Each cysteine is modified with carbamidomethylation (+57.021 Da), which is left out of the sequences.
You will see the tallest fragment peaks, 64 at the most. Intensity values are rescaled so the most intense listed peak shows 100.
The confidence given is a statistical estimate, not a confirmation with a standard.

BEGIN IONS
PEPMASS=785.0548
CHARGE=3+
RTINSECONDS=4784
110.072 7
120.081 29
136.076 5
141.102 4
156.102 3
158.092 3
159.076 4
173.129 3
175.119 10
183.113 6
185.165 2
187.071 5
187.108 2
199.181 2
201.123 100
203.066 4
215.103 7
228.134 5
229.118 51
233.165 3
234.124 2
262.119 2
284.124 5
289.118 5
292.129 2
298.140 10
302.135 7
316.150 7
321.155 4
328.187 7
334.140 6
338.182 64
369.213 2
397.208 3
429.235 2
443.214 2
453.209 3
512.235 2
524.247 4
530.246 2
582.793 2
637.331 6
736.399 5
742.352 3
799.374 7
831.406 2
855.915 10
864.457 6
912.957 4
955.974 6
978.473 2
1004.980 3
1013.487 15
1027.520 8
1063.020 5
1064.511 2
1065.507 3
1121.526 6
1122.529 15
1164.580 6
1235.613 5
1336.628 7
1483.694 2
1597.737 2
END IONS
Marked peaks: 175.119 = y1 +R | 338.182 = y2 +Y | 453.209 = y3 +D | 524.247 = y4 +A | 637.331 = y5 +L | 736.399 = y6 +V | 864.457 = y7 +Q | 1027.520 = y8 +Y | 1164.580 = y9 +H | 582.793 = y9^2 | 1336.628 = y11 +GD | 1483.694 = y12 +F | 742.352 = y12^2 | 1597.737 = y13 +N | 799.374 = y13^2 | 855.915 = y14^2 +I | 955.974 = y16^2 +SL | 1013.487 = y17^2 +D | 1063.020 = y18^2 +V | 229.118 = b2 +DL | 328.187 = b3 +V | 443.214 = b4 +D | 530.246 = b5 +S | 158.092 = y1-17 | 321.155 = y2-17 | 1004.980 = y17-17^2 | 512.235 = b5-18 | 201.123 = a2 | 159.076 = internal AD-28 | 187.071 = internal AD | 187.108 = internal VD-28 | 203.066 = internal DS | 215.103 = internal VD | 228.134 = internal IN | 234.124 = internal NF-28 | 262.119 = internal NF | 284.124 = internal VDS-18 | 292.129 = internal YQ | 298.140 = internal DSL-18 | 302.135 = internal VDS | 316.150 = internal DSL | 429.235 = internal DSLI | 110.072 = H immonium | 120.081 = F immonium | 136.076 = Y immonium
Leading candidate: DLVDSLINFGDHYQVLADYR, 0.99
Modified residues: none | Molecular formula: C106H157N27O34 | Precursor mass error: +1.7 ppm | Matched intensity: 85% | Backbone bonds with an ion: 17 of 19 | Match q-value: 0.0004 | Protein match: Glycogen phosphorylase (glgP, P0AC86) | Protein positions: 742-761 | Neutral mass: 2352.143 Da | Order taken from the database: D1-L2, G10-D11

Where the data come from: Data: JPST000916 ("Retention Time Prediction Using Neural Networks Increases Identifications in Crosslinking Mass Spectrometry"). Derived from Escherichia coli. Sample details: strain: K-12 BW25113; material: cell lysate (soluble high molecular weight proteome); treatment: crosslinked with disuccinimidyl suberate; extract: SEC fractions pooled, SCX and hSAX fractionation; fraction: SCX 18, hSAX 10. Enzyme: trypsin. Spectrometer: Q Exactive.